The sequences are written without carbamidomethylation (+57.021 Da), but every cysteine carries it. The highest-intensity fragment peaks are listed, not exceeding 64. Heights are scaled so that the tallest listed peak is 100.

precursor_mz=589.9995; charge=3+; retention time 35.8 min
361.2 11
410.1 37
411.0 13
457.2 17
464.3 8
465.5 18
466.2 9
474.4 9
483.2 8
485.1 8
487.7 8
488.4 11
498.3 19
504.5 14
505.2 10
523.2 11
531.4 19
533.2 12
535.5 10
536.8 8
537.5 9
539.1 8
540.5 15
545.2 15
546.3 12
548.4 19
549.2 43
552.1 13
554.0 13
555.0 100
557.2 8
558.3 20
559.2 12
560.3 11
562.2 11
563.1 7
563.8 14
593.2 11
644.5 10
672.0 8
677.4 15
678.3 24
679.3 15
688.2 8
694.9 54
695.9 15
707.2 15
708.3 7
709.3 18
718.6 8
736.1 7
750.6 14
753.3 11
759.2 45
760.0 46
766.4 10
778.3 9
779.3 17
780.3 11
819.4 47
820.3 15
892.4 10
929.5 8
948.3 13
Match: NK[+8.0142]ETLIIEPEK[+8.0142]NASR[+10.0083]
P(correct): 99%
Mods: a heavy SILAC label on K2, a heavy SILAC label on K11 and a heavy SILAC label on R15 | Molecular formula: C56[13C]18H128N14[15N]8O26 | Error: +1.7 ppm | Share of listed intensity explained: 26% | Bond coverage: 8 of 14 | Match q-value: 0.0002 | Protein: Protein phosphatase 1 regulatory subunit 12A (PPP1R12A, O14974) | Taxon: Homo sapiens | Residues the ladder does not order: N1-K2, P9-E10, N12-R15
Marked peaks:
361.2 11 (unknown)
410.1 37 (y(7)^2+)
411.0 13 (unknown)
457.2 17 (y(4))
464.3 8 (unknown)
465.5 18 (unknown)
466.2 9 (unknown)
474.4 9 (unknown)
483.2 8 (unknown)
485.1 8 (unknown)
487.7 8 (unknown)
488.4 11 (unknown)
498.3 19 (unknown)
504.5 14 (unknown)
505.2 10 (unknown)
523.2 11 (unknown)
531.4 19 (y(9)^2+)
533.2 12 (unknown)
535.5 10 (unknown)
536.8 8 (unknown)
537.5 9 (unknown)
539.1 8 (unknown)
540.5 15 (unknown)
545.2 15 (unknown)
546.3 12 (unknown)
548.4 19 (unknown)
549.2 43 (unknown)
552.1 13 (unknown)
554.0 13 (unknown)
555.0 100 (unknown)
557.2 8 (unknown)
558.3 20 (unknown)
559.2 12 (unknown)
560.3 11 (unknown)
562.2 11 (unknown)
563.1 7 (unknown)
563.8 14 (unknown)
593.2 11 (y(5))
644.5 10 (y(11)^2+)
672.0 8 (unknown)
677.4 15 (unknown)
678.3 24 (unknown)
679.3 15 (unknown)
688.2 8 (unknown)
694.9 54 (y(12)^2+)
695.9 15 (unknown)
707.2 15 (b(6))
708.3 7 (b(6) M+1)
709.3 18 (unknown)
718.6 8 (unknown)
736.1 7 (unknown)
750.6 14 (unknown)
753.3 11 (unknown)
759.2 45 (y(13)^2+)
760.0 46 (unknown)
766.4 10 (unknown)
778.3 9 (unknown)
779.3 17 (unknown)
780.3 11 (unknown)
819.4 47 (y(7))
820.3 15 (unknown)
892.4 10 (unknown)
929.5 8 (unknown)
948.3 13 (y(8))

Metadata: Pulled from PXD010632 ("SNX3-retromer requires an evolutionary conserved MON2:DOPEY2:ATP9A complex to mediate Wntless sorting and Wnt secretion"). The sample analysed here came from Homo sapiens. Recorded for this sample: strain: RPE-1; material: cell lysate; extract: GFP nanotrap immunoprecipitation; silac channels: GFP (light), GFP-SNX3 (medium), GFP-SNX12 (heavy). enzyme=trypsin. Spectra were acquired by CID fragmentation; the instrument was LTQ Orbitrap Velos. Fragment m/z values are accurate only to about 0.5.